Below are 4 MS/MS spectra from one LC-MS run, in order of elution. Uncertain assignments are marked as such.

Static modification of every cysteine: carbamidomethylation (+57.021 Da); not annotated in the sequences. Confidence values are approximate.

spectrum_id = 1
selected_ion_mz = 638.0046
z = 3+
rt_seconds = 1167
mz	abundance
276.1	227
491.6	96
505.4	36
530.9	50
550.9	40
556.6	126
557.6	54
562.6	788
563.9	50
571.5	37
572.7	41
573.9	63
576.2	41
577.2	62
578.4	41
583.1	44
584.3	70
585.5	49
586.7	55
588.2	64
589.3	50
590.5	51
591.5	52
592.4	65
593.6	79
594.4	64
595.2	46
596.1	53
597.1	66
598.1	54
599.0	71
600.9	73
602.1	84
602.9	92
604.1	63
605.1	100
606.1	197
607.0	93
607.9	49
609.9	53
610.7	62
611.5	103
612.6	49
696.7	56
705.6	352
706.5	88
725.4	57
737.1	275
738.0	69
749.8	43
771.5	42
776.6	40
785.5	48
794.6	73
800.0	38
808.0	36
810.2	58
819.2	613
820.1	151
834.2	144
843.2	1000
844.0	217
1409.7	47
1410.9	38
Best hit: VKPN[+0.9840]NKNISSNRPADTR (15%) or VKPNN[+0.9840]KNISSNRPADTR (10%) or VKPNNKN[+0.9840]ISSNRPADTR (10%) or VKPNNKNISSN[+0.9840]RPADTR (10%)
The fragments leave the site open.
Measured neutral mass: 1910.992 Da
Annotation (best match): y2 at 276.1 | y13^3+ at 491.6 | y15^3+ at 562.6 | y16^3+ at 605.1 | y13^2+ at 737.1 | y14^2+ at 794.6 | b15^2+ at 819.2 | y15-18^2+ at 834.2 | y15^2+ at 843.2

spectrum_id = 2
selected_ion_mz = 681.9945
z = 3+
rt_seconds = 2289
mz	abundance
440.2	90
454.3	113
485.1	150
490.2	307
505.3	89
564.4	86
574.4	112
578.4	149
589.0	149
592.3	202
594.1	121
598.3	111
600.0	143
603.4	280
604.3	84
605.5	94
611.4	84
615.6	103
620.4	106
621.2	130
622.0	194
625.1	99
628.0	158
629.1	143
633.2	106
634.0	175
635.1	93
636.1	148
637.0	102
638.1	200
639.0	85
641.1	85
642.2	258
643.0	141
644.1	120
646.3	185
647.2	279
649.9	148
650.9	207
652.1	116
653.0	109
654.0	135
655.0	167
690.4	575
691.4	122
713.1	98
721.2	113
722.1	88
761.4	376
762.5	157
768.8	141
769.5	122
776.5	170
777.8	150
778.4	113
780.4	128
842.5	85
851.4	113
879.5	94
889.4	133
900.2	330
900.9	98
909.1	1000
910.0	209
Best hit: KVPN[+0.9840]NWQTGEQASLEEGR (60%) or KVPNN[+0.9840]WQTGEQASLEEGR (30%) or KVPNNWQ[+0.9840]TGEQASLEEGR (5%)
The fragments leave the site open.
Measured neutral mass: 2042.962 Da
Annotation (best match): b4 at 440.2 | y4 at 490.2 | b10^2+ at 578.4 | y11^2+ at 589.0 | y5 at 603.4 | y5 M+1 at 604.3 | y6 at 690.4 | y6 M+1 at 691.4 | y7 at 761.4 | y7 M+1 at 762.5 | b15^2+ at 842.5 | y8 at 889.4 | y16-18^2+ at 900.2 | y16^2+ at 909.1

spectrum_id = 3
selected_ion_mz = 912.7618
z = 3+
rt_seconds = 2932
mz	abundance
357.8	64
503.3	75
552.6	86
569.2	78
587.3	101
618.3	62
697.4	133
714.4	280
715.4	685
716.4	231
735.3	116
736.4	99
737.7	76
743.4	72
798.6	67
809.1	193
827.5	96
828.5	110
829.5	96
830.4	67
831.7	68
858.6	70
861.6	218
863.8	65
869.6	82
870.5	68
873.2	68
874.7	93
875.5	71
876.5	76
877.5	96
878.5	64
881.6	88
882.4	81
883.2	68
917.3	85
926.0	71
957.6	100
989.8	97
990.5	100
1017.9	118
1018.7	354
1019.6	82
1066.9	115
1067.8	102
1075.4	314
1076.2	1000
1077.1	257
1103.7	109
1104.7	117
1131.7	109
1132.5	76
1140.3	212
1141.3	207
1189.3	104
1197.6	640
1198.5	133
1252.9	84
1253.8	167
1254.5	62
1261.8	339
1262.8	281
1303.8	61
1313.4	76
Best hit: LTENENGEQSCELQFEIPN[+0.9840]DIKK (90%)
Measured neutral mass: 2735.264 Da
Annotation: y4 at 503.3 | b5 at 587.3 | y5 at 618.3 | y6-18 at 697.4 | y6 at 715.4 | y6 M+1 at 716.4 | y20^3+ at 798.6 | y13-18^2+ at 809.1 | y7 at 828.5 | y14^2+ at 861.6 | b15-18^2+ at 881.6 | y8 at 957.6 | y17^2+ at 1018.7 | y18^2+ at 1075.4 | y9 at 1104.7 | y19^2+ at 1140.3 | y21^2+ at 1261.8

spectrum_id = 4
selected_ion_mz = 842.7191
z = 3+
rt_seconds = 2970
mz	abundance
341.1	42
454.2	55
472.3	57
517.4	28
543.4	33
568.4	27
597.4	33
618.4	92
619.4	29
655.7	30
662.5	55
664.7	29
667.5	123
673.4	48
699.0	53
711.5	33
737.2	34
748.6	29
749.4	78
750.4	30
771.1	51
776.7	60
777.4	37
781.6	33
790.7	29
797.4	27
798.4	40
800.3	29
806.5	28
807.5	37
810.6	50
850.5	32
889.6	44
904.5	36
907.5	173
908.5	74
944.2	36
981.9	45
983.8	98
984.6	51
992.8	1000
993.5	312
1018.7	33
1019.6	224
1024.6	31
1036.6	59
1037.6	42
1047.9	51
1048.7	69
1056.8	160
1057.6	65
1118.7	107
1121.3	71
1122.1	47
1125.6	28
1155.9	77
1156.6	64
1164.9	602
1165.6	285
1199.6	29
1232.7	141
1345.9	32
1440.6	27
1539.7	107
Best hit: unidentified
Measured neutral mass: 2525.135 Da

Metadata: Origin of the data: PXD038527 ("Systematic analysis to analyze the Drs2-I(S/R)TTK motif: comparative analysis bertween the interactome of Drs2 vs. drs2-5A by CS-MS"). The sample was sourced from Saccharomyces cerevisiae. Conditions of this sample: material: cells; treatment: DSSO crosslinking 2.5 mM; extract: GFP-Trap pull-down. For digestion, trypsin was used. For these measurements the instrument was LTQ Orbitrap Velos and fragmentation was done by CID. MS2 resolution: low (0.5 m/z tolerance).